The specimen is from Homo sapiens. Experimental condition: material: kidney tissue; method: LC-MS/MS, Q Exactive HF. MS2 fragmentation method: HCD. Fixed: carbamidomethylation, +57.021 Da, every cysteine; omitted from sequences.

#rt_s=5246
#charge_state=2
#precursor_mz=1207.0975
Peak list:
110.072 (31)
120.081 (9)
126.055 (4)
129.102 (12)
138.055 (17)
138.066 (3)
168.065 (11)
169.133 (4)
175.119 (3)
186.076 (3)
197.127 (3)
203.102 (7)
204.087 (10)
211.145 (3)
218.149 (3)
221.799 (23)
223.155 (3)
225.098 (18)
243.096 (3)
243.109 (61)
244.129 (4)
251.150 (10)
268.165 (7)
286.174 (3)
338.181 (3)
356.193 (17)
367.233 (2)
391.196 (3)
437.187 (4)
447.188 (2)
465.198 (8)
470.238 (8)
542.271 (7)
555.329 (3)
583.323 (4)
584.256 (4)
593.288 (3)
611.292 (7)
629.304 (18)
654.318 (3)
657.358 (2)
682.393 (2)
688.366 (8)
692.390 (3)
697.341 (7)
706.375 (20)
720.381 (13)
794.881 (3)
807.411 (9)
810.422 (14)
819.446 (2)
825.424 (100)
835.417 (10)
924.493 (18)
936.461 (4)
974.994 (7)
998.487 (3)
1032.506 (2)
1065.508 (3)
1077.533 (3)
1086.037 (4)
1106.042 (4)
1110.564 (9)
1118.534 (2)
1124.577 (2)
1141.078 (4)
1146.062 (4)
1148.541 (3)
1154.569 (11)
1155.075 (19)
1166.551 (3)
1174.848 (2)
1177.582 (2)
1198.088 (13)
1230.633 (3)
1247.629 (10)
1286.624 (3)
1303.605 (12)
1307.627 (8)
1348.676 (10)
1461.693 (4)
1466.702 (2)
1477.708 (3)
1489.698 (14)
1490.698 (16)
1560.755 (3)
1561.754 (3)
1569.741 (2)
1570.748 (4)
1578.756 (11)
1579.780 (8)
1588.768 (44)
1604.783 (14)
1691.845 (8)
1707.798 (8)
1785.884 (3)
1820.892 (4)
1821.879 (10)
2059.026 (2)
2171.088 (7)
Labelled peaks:
y2 +HS 243.11
y3 +L 356.19
y4 +W 542.27
y5 +S 629.30
y7 +PV 825.42
y8 +V 924.49
y9 +W 1110.56
y10 +H 1247.63
y11 +T 1348.68
y12 +E 1477.71
y13 +T 1578.76
y14 +E 1707.80
y15 +L 1820.89
y16^2 +K 974.99
y17^2 +D 1032.51
y18^2 +F 1106.04
b2 +TT 203.10
b4 +FD 465.20
b5 +K 593.29
b6 +L 706.38
b7 +E 835.42
b8 +T 936.46
b9 +E 1065.51
b10 +T 1166.55
b11 +H 1303.61
b12 +W 1489.70
b13 +V 1588.77
b13^2 794.88
b18 2171.09
b18^2 1086.04
b19^2 +H 1154.57
y2-H2O 225.10
y3-H2O 338.18
y5-H2O 611.29
y7-H2O 807.41
y13-H2O 1560.76
b4-H2O 447.19
b6-H2O 688.37
b10-H2O 1148.54
b13-H2O 1570.75
b18-NH3^2 1077.53
b19-NH3^2 1146.06
a12 1461.69
precursor-H2O^2 1198.09
internal VP-CO 169.13
internal VP 197.13
internal LH-CO 223.16
internal DK 244.13
internal LH 251.15
internal FDK 391.20
internal PVSW 470.24
internal PVSWL 583.32
internal PVSWLH 720.38
imm H 110.07
imm F 120.08
b19^2 M+1 1155.08
b12 M+1 1490.70
y13-H2O M+1 1561.75
Likeliest peptide: TTFDKLETETHWVPVSWLHS (0.99)
Chemical formula: C112H161N27O33; Calculated monoisotopic mass: 2412.1750 Da; Cleavages seen: 17 of 19